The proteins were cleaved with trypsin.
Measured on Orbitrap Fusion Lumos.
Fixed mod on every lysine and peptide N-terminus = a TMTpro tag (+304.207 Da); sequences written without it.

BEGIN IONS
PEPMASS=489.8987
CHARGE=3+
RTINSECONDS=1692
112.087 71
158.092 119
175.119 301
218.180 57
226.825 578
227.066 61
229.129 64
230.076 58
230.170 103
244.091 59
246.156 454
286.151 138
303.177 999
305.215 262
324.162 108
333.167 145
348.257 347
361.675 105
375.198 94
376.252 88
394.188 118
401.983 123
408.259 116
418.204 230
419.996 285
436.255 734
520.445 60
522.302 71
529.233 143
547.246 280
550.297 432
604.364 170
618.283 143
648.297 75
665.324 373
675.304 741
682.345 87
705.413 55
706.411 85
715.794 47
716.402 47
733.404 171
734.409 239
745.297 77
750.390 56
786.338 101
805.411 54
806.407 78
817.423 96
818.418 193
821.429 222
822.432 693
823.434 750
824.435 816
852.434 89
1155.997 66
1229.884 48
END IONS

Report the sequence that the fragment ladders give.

Neutral mass 1466.674 Da (precursor m/z 489.8987, 3+).

y series read C-terminus first; origin at water plus a proton (19.018):
y1 175.119: +156.101 = R
y2 303.177: +128.058 = Q
y3 418.204: +115.027 = D
y4 547.246: +129.042 = E
y5 618.283: +71.037 = A
y6 675.304: +57.021 = G
From the last y ion up to MH+: 792.38 = an unassigned stretch

From a start of one proton (1.007), the b ions read from the N-terminal end:
b1 436.255: +435.248 = M with the terminal +304.21
b2 550.297: +114.042 = N
b3 665.324: +115.027 = D

From b 665.324, y 675.304 and the neutral mass: 128.06 = Q

The match is the peptide MNDQGAEDQR. Its calculated mass is 1466.674 Da.

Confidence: 0.99
Ions assigned: 112.087 = imm(R-NH3), 158.092 = y1-NH3, 175.119 = y1, 230.076 = int. ND, 244.091 = int. DQ, 286.151 = y2-NH3, 303.177 = y2, 305.215 = whole tag, 408.259 = a1, 418.204 = y3, 436.255 = b1, 522.302 = a2, 529.233 = y4-H2O, 547.246 = y4, 550.297 = b2, 618.283 = y5, 648.297 = b3-NH3, 665.324 = b3, 675.304 = y6, 786.338 = y7-NH3